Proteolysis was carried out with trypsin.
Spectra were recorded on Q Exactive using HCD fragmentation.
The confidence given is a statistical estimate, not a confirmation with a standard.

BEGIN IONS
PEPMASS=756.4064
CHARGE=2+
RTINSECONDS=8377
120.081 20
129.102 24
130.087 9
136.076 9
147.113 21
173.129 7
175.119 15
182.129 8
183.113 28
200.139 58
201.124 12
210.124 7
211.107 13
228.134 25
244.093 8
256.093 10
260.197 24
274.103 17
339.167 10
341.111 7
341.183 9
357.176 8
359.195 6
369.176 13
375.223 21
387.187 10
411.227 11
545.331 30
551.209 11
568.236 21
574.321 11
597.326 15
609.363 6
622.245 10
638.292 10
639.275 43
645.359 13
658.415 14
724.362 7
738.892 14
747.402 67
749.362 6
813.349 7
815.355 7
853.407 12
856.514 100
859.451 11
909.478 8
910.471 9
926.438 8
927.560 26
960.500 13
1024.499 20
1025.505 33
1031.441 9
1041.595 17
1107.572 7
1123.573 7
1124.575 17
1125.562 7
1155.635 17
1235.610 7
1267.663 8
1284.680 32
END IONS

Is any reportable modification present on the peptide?
No.

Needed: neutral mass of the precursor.
The neutral mass is 1510.798 Da, from (m/z − 1.00728) × 2.

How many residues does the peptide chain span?
It contains 14 residues.

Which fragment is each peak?
129.102 is y1-H2O, 130.087 is y1-NH3, 147.113 is y1, 200.139 is a2, 210.124 is b2-H2O, 211.107 is b2-NH3, 228.134 is b2, 244.093 is int. EN, 260.197 is y2, 339.167 is b3-H2O, 357.176 is b3, 375.223 is y3, 545.331 is y5, 568.236 is b5-NH3, 597.326 is int. PTLGID, 638.292 is b6-H2O, 639.275 is b6-NH3, 658.415 is y6, 747.402 is parent-H2O²⁺, 856.514 is y8, 927.560 is y9, 1024.499 is b10, 1041.595 is y10, 1155.635 is y11, 1267.663 is y12-NH3, 1284.680 is y12

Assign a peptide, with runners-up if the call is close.
QVENNAPTLGIDLK 99%